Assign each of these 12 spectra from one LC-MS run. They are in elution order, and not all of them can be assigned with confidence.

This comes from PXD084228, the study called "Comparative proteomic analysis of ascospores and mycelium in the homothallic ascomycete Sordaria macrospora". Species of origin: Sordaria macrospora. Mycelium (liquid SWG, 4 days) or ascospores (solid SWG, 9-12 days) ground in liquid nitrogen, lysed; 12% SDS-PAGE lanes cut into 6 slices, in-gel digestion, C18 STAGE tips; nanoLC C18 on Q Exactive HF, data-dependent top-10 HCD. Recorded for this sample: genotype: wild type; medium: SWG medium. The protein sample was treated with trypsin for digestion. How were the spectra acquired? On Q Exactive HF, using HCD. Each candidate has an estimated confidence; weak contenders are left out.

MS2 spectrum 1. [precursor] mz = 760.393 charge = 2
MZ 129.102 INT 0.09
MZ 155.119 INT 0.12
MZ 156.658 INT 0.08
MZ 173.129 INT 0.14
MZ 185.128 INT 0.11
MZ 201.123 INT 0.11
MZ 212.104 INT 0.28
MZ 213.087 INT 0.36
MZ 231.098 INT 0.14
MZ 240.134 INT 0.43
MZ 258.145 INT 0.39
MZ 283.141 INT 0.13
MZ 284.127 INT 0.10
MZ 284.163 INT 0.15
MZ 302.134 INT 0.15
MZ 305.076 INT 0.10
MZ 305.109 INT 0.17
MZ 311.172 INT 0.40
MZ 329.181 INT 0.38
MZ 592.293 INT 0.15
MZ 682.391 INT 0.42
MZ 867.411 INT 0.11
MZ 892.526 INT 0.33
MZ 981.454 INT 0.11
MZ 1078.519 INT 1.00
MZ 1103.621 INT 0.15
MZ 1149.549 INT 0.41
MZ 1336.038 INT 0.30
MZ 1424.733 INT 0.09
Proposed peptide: LGSIAPNFQAD[Carbamidomethyl]TTK - very weak, 35%
Explained peaks:
592.293 y5
867.411 y7
981.454 y8
1078.519 y9
1149.549 y10
258.145 b3
129.102 y1-H2O
240.134 b3-H2O
283.141 int(APN)
329.181 int(GSIA)

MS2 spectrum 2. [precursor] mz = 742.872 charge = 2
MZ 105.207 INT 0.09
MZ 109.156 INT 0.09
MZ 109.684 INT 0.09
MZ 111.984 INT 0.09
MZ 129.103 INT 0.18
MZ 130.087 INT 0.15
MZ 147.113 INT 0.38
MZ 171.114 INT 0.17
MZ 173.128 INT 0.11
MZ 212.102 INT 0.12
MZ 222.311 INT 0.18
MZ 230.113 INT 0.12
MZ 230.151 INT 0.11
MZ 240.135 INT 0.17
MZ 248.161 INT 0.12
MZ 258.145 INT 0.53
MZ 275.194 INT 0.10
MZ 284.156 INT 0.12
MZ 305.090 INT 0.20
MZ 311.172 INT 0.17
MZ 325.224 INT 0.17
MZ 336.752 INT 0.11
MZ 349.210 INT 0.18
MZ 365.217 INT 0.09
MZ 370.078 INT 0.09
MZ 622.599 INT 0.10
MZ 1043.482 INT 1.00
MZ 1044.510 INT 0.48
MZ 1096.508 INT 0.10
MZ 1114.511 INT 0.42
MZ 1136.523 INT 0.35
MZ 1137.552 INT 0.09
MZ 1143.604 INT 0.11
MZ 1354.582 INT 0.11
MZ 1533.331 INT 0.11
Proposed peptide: LGSIAPNFQADTTK and a sodium ion in place of a proton (+21.982 Da), position not fixed by the fragments - strong, 90%
Explained peaks:
147.113 y1
248.161 y2
349.210 y3
1043.482 y9
1114.511 y10
171.114 b2
258.145 b3
1136.523 b11
129.103 y1-H2O
130.087 y1-NH3
1096.508 y10-H2O
240.135 b3-H2O
230.151 a3
212.102 int(PN)

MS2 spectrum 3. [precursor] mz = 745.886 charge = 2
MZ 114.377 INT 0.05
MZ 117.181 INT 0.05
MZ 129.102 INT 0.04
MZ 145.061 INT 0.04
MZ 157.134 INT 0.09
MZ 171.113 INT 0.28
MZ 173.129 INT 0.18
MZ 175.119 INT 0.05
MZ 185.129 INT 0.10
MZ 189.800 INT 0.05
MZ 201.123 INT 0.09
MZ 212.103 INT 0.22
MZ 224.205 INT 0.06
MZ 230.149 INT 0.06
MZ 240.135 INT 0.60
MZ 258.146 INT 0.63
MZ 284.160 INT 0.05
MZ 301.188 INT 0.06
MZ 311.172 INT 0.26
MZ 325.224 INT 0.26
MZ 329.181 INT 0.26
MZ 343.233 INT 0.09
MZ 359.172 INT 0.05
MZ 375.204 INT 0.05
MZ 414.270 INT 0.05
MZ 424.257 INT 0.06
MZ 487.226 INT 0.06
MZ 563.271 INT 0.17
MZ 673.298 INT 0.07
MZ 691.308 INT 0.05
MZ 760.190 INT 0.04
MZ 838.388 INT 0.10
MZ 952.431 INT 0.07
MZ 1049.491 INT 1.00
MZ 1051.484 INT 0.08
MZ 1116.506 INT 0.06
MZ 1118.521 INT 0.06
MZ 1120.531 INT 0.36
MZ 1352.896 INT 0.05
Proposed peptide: LGSIAPNFQADT[Formyl]TK - weak, 55% or LGSIAPNFQADTT[Formyl]K - very weak, 30%
Explained peaks for the leading candidate:
563.271 y5
838.388 y7
952.431 y8
1049.491 y9
1120.531 y10
171.113 b2
258.146 b3
129.102 y1-H2O
240.135 b3-H2O
424.257 b5-H2O
230.149 a3
145.061 int(GS)
157.134 int(IA-CO)
173.129 int(SI-CO)
185.129 int(IA)
201.123 int(SI)
212.103 int(PN)
329.181 int(GSIA)
359.172 int(PNF)
673.298 int(PNFQAD)

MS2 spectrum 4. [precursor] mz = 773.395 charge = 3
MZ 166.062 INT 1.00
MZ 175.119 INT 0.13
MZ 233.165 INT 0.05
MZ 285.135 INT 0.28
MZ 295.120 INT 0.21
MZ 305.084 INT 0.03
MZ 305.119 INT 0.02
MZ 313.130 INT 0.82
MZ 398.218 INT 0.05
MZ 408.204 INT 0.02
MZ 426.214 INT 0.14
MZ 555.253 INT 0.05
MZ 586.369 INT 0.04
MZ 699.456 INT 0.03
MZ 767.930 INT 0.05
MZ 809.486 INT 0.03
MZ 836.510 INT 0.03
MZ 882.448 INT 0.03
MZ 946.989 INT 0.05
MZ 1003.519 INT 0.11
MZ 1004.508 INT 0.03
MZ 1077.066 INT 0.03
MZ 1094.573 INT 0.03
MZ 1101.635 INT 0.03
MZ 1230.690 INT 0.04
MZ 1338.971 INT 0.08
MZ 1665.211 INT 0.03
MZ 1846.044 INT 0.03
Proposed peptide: [Formyl]-HFIEGGDLGNREEHINALIR - weak, 40%
Explained peaks:
175.119 y1
586.369 y5
699.456 y6
836.510 y7
767.930 y13++
882.448 y16++
946.989 y17++
1003.519 y18++
1077.066 y19++
166.062 b1
313.130 b2
426.214 b3
555.253 b4
295.120 b2-H2O
408.204 b3-H2O
285.135 a2
398.218 a3

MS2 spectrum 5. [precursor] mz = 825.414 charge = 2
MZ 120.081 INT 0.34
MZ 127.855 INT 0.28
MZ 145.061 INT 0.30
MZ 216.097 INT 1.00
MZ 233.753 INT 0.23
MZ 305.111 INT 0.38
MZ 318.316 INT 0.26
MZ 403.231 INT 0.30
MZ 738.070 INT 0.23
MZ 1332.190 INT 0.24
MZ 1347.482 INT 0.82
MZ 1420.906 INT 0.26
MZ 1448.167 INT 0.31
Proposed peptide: SGALDTESLC[Carbamidomethyl]LVAGQK selected as M+1 - weak, 60%
Explained peaks:
403.231 y4
145.061 b2
216.097 b3

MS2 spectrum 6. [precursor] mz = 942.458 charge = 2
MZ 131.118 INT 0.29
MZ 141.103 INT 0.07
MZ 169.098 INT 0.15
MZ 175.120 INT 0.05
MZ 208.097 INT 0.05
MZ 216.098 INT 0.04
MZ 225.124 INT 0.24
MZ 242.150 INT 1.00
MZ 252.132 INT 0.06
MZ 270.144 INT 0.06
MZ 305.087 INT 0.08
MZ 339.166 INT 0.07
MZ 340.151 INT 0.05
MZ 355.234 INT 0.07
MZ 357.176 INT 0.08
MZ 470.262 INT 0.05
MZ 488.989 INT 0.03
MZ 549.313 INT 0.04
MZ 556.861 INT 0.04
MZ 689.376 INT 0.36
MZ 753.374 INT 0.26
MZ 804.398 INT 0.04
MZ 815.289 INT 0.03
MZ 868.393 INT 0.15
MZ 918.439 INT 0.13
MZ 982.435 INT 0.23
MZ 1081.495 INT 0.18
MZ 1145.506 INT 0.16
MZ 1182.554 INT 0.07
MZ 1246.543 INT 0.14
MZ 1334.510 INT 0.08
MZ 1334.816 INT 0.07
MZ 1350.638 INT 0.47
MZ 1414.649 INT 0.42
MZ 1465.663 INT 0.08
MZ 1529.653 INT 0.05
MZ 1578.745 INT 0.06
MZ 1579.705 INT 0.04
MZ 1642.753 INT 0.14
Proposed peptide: IQLDPATYNN[Deamidated]GM[Oxidation]IGGFR - very strong, 99%
Intensity explained: 81%
Explained peaks:
175.120 y1
549.313 y5
753.374 y7
868.393 y8
982.435 y9
1145.506 y10
1246.543 y11
1414.649 y13
1529.653 y14
1642.753 y15
242.150 b2
355.234 b3
470.262 b4
689.376 y7-CH4SO
804.398 y8-CH4SO
918.439 y9-CH4SO
1182.554 y11-CH4SO
1350.638 y13-CH4SO
1465.663 y14-CH4SO
225.124 b2-NH3
141.103 int(PA-CO)
169.098 int(PA)
252.132 int(PAT-H2O)
270.144 int(PAT)
357.176 int(QLD)

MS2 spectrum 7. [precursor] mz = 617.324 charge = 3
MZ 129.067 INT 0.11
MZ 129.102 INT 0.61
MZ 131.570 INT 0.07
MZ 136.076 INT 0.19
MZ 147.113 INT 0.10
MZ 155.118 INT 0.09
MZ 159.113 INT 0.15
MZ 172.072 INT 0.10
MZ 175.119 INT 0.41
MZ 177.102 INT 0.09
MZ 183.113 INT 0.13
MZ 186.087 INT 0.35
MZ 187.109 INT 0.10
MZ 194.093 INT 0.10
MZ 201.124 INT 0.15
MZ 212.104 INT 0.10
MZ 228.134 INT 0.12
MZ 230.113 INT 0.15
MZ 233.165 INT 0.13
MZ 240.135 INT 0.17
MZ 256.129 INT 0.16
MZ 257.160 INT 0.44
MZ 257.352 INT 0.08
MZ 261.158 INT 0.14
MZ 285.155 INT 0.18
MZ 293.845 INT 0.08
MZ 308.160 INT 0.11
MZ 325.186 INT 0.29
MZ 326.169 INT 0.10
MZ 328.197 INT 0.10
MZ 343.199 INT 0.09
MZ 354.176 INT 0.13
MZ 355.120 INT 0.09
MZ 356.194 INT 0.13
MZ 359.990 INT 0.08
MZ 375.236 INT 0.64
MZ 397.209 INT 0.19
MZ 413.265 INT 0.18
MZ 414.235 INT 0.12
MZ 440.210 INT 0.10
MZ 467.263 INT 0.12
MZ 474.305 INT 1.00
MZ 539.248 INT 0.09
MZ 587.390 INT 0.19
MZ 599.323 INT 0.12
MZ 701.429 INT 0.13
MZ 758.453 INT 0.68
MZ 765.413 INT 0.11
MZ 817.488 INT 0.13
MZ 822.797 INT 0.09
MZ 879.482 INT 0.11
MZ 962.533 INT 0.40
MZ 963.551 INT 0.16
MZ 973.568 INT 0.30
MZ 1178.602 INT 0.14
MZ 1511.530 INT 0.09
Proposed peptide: GAGVASVESEGFGNLVSLR selected as M+1 - very strong, 99%
Intensity explained: 54%
Explained peaks:
175.119 y1
375.236 y3
474.305 y4
587.390 y5
701.429 y6
758.453 y7
962.533 y9
1178.602 y11
129.067 b2
186.087 b3
285.155 b4
356.194 b5
257.160 a4
328.197 a5
159.113 int(SV-CO)
172.072 int(GN)
183.113 int(SL-H2O)
187.109 int(SV)
201.124 int(SL)
228.134 int(NL)
414.235 int(NLVS)

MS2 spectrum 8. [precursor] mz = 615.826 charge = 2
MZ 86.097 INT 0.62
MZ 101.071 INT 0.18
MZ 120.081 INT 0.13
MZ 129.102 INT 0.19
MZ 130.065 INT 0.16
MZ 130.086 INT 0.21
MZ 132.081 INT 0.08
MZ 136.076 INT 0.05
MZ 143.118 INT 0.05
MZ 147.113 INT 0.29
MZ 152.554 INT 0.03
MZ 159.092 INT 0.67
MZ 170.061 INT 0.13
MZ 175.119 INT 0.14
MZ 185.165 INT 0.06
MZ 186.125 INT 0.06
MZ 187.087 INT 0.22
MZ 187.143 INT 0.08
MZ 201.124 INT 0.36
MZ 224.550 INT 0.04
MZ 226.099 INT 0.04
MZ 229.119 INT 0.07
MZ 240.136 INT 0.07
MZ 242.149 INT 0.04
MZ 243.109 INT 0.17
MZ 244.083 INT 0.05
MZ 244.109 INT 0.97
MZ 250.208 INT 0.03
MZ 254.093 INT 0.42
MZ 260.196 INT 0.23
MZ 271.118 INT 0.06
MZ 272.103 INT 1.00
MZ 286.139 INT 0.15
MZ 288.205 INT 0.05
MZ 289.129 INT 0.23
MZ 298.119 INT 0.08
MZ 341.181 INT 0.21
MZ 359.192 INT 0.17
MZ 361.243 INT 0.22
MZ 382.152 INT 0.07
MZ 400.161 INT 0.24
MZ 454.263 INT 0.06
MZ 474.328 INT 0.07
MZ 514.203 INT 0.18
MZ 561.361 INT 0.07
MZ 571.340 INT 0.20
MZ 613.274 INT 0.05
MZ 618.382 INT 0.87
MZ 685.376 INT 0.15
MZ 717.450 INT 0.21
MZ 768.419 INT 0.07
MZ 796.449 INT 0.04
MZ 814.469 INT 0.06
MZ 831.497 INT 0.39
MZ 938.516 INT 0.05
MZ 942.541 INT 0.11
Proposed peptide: [Formyl]-GWQNVGSLTIK - strong, 90%
Intensity explained: 73%
Explained peaks:
147.113 y1
260.196 y2
361.243 y3
474.328 y4
561.361 y5
618.382 y6
717.450 y7
831.497 y8
272.103 b2
400.161 b3
514.203 b4
613.274 b5
129.102 y1-H2O
130.086 y1-NH3
814.469 y8-NH3
254.093 b2-H2O
382.152 b3-H2O
244.109 a2
201.124 int(SL)
243.109 int(QN)
359.192 int(GSLT)
86.097 Imm-L/I
101.071 Imm-Q
159.092 Imm-W

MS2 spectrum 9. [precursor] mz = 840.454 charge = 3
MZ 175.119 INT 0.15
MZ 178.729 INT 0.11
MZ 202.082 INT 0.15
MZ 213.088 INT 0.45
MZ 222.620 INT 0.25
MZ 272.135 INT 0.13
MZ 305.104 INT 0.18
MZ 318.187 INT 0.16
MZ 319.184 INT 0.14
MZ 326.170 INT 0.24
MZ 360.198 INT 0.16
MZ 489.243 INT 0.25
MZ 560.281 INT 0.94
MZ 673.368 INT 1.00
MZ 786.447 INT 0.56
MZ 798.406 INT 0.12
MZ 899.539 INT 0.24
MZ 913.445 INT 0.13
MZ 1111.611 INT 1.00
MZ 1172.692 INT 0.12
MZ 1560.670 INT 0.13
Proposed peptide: IGFLEGFTLVSNEPDLLLAEANR selected as M+1 - strong, 85%
Intensity explained: 82%
Explained peaks:
175.119 y1
360.198 y3
489.243 y4
560.281 y5
673.368 y6
786.447 y7
899.539 y8
1111.611 y10
318.187 b3
272.135 y2-NH3
202.082 int(SN)
213.088 int(PD)
326.170 int(PDL)

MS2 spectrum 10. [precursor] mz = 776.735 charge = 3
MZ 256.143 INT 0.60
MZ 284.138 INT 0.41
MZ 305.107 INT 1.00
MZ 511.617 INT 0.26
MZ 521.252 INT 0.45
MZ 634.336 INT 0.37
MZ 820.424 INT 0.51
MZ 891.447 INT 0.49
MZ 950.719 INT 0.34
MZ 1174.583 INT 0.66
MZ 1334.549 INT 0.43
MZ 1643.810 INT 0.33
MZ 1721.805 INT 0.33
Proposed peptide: GGIFGFYQGLIPWAWIEGSTK selected as M+1 - strong, 85%
Intensity explained: 56%
Explained peaks:
521.252 y5
634.336 y6
820.424 y7
891.447 y8
1174.583 y10
256.143 int(PW-CO)
284.138 int(PW)

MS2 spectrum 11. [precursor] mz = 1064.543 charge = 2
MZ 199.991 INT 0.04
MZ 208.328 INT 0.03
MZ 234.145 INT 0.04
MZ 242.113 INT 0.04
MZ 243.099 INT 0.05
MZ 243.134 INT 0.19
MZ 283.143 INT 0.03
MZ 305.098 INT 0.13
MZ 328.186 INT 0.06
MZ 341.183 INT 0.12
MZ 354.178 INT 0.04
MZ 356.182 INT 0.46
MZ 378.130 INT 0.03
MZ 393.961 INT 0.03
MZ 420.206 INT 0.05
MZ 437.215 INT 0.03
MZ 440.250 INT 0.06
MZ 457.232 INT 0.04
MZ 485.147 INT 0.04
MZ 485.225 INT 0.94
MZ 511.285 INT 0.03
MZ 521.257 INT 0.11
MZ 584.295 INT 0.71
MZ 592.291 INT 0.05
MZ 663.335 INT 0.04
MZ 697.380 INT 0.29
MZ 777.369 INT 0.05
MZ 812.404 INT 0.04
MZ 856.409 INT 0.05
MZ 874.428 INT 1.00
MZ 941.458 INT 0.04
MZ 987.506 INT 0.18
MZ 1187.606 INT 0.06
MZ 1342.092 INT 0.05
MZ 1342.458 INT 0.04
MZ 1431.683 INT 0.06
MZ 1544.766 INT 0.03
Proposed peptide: [Formyl]-DVLEVLDESLIPNAATGESK - strong, 90%
Intensity explained: 87%
Explained peaks:
234.145 y2
420.206 y4
521.257 y5
592.291 y6
663.335 y7
777.369 y8
874.428 y9
987.506 y10
1187.606 y12
1431.683 y14
1544.766 y15
243.099 b2
356.182 b3
485.225 b4
584.295 b5
697.380 b6
812.404 b7
941.458 b8
856.409 y9-H2O
328.186 a3
457.232 a4
243.134 int(LE)
354.178 int(PNAA)

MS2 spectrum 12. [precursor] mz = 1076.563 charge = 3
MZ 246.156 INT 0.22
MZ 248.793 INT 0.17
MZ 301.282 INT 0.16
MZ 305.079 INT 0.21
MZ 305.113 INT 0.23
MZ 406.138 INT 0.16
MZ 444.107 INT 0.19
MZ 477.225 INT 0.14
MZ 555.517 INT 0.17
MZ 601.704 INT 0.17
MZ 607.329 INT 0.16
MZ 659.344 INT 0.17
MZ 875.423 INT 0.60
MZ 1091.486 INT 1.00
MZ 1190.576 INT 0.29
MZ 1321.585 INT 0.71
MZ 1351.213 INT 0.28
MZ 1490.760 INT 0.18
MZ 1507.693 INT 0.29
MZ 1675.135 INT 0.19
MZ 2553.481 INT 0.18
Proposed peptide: VITSGGVAAGLDATLYLVSVM[Oxidation]VSEESANEVAR selected as M+3 - weak, 60%
Explained peaks:
246.156 y2
659.344 y6
875.423 y8
1091.486 y10
1190.576 y11